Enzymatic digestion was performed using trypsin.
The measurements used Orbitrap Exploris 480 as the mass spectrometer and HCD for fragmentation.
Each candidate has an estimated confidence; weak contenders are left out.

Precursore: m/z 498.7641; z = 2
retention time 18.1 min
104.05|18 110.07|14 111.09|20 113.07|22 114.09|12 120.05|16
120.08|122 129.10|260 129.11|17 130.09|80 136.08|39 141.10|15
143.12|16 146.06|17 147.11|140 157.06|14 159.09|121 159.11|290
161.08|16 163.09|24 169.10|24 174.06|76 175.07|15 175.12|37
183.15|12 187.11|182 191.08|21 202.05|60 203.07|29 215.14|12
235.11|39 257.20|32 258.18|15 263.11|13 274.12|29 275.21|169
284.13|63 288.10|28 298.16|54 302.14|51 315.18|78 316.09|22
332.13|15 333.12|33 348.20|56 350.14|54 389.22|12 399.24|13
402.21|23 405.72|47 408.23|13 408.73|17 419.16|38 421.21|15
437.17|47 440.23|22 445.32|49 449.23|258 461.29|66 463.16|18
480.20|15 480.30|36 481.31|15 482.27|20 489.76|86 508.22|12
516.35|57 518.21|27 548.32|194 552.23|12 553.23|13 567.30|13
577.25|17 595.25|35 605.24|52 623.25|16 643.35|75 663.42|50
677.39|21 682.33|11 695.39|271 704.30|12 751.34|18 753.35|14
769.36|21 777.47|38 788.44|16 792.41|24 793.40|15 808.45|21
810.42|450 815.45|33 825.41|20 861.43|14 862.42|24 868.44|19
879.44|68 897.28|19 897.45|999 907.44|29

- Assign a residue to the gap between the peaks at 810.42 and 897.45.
  The peaks are 87.03 apart, matching serine (S) with residue mass 87.03.

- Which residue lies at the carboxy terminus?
  K, that is, lysine.

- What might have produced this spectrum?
  VSDFSWKK
Confidence in the match: 0.99

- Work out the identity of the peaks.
    147.11 y1
  275.21 y2
  461.29 y3
  548.32 y4
  695.39 y5
  348.20 y5²⁺
  810.42 y6
  405.72 y6²⁺
  897.45 y7
  449.23 y7²⁺
  187.11 b2
  302.14 b3
  129.10 y1-H2O
  130.09 y1-NH3
  257.20 y2-H2O
  258.18 y2-NH3
  792.41 y6-H2O
  793.40 y6-NH3
  879.44 y7-H2O
  440.23 y7-H2O²⁺
  169.10 b2-H2O
  284.13 b3-H2O
  159.11 a2
  489.76 parent-H2O²⁺
  175.07 int. SD-CO
  203.07 int. SD
  235.11 int. FS
  263.11 int. DF
  274.12 int. SW
  315.18 int. WK
  332.13 int. SDF-H2O
  350.14 int. SDF
  402.21 int. SWK
  437.17 int. SDFS
  120.08 Imm-F
  159.09 Imm-W

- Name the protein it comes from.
  Large ribosomal subunit protein uL4 (rplD, A0A4V0YR38, Solidesulfovibrio carbinolicus), residues 143 to 150.

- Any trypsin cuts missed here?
  Cleavage did not occur after K7; the total is 1.

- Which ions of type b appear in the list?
  b2 and b3.